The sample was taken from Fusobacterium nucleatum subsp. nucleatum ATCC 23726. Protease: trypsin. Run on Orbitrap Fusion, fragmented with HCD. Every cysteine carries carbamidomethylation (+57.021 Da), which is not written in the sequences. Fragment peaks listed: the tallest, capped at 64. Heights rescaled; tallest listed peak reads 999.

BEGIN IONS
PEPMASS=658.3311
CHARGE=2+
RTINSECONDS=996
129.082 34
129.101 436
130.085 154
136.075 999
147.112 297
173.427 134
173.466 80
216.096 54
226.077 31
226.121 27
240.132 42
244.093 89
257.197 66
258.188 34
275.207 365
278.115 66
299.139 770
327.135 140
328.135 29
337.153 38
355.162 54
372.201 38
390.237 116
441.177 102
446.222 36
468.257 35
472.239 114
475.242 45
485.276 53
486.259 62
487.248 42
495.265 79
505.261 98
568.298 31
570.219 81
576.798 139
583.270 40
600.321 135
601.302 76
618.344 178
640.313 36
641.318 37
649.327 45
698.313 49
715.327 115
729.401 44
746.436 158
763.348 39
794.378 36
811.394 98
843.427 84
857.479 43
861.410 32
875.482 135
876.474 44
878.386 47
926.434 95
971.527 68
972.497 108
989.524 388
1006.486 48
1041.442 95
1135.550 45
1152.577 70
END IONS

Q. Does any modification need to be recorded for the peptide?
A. The answer is no.

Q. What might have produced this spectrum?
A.
* YYNEKLDDKK 99%

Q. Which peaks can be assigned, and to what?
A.
147.112: y1
275.207: y2
390.237: y3
505.261: y4
618.344: y5
746.436: y6
875.482: y7
989.524: y8
495.265: y8++
1152.577: y9
576.798: y9++
327.135: b2
441.177: b3
570.219: b4
698.313: b5
811.394: b6
926.434: b7
1041.442: b8
129.101: y1-H2O
130.085: y1-NH3
257.197: y2-H2O
487.248: y4-H2O
857.479: y7-H2O
971.527: y8-H2O
972.497: y8-NH3
486.259: y8-H2O++
1135.550: y9-NH3
794.378: b6-NH3
299.139: a2
649.327: prec-H2O++
216.096: int. NE-CO
244.093: int. NE
278.115: int. YN
472.239: int. KLDD
136.075: Imm-Y

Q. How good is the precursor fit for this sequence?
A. With a calculated m/z of 658.3301, the error comes to +1.6 ppm.